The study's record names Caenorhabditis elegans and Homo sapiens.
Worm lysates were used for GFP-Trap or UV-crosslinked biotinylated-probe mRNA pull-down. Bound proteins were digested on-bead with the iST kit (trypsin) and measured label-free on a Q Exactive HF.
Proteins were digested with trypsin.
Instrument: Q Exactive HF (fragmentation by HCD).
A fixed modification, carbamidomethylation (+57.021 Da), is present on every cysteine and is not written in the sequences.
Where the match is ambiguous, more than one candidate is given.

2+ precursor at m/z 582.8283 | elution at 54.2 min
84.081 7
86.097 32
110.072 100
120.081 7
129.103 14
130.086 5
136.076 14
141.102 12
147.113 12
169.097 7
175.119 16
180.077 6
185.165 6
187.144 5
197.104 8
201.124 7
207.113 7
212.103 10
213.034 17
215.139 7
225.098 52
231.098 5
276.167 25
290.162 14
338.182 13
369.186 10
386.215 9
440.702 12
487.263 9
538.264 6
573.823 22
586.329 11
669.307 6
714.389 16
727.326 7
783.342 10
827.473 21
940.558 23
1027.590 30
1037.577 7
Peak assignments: 175.12 -> y1+; 386.22 -> y3+; 487.26 -> y4+; 586.33 -> y5+; 714.39 -> y6+; 827.47 -> y7+; 940.56 -> y8+; 1027.59 -> y9+; 225.10 -> b2+; 338.18 -> b3+; 369.19 -> y3-NH3+; 197.10 -> a2+; 573.82 -> parent-H2O++; 201.12 -> internal SL; 212.10 -> internal PN; 86.10 -> immonium L/I; 110.07 -> immonium H
Peptide matches:
- HSLLQVTPNR (confidence 0.99)
Molecular formula: C50H85N17O15
Precursor error: +0.8 ppm
Share of listed intensity explained: 64%
Backbone bonds with an ion: 8 of 9
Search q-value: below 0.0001
Source protein: Major sperm protein (vpr-1, O44782)
Location: 5-14
Species: Caenorhabditis elegans
Precursor neutral mass: 1163.642 Da